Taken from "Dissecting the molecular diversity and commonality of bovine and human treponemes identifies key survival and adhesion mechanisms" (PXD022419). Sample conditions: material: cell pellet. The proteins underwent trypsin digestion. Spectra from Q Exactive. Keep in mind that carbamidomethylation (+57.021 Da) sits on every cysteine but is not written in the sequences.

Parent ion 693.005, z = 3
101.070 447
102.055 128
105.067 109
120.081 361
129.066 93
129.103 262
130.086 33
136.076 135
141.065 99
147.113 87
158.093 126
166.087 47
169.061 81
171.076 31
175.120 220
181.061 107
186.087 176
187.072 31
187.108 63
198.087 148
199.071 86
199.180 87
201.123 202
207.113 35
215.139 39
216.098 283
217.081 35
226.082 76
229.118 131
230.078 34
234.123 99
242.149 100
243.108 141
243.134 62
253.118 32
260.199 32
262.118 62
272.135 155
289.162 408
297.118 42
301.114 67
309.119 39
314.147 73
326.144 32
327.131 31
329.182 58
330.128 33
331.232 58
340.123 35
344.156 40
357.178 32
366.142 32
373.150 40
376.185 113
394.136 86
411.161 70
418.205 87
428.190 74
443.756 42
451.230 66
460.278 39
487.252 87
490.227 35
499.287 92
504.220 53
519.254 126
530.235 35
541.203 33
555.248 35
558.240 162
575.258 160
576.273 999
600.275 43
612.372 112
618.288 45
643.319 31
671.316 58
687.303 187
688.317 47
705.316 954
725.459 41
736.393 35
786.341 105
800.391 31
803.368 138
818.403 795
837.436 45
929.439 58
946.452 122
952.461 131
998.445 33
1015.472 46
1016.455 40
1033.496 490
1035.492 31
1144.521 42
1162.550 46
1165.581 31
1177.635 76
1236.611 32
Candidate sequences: {"ANQNFLDLQSQLEGTENR": 0.99}
Mods: none
Elemental formula: C86H137N27O33
Backbone bonds with an ion: 14 of 17
Precursor neutral mass: 2075.993 Da
Residues the ladder does not order: A1-N2, L6-D7, L8-Q9
Identified fragments:
* 101.070 = imm. Q
* 102.055 = imm. E
* 120.081 = imm. F
* 158.093 = a2
* 169.061 = b2-17
* 175.120 = y1
* 186.087 = b2
* 187.072 = int(EG)
* 198.087 = int(QS-18)
* 201.123 = int(LD-28)
* 215.139 = int(LE-28)
* 216.098 = int(QS)
* 229.118 = int(LD)
* 234.123 = int(NF-28)
* 242.149 = int(LQ)
* 243.108 = int(NQ)
* 243.134 = int(LE)
* 262.118 = int(NF)
* 272.135 = y2-17
* 289.162 = y2
* 297.118 = b3-17
* 314.147 = b3
* 329.182 = int(LQS)
* 344.156 = y6-18^2
* 357.178 = int(DLQ)
* 376.185 = int(FLD)
* 411.161 = b4-17
* 418.205 = y3
* 428.190 = b4
* 490.227 = int(NFLD)
* 504.220 = int(NQNF)
* 519.254 = y4
* 575.258 = b5
* 576.273 = y5
* 671.316 = b6-17
* 687.303 = y6-18
* 705.316 = y6
* 786.341 = b7-17
* 800.391 = y7-18
* 803.368 = b7
* 818.403 = y7
* 929.439 = y8-17
* 946.452 = y8
* 1015.472 = y9-18
* 1016.455 = y9-17
* 1033.496 = y9
* 1144.521 = y10-17
Another precursor seems to contribute: GVDKVIIAGGDVDTFEEAIK, charge 3, m/z 692.70; its peaks: y1 147.113, y2 260.199, y3 331.232, y4 460.278, b5 499.287, b6 612.372, b7 725.459, y6 736.393, y7 837.436, y8 952.461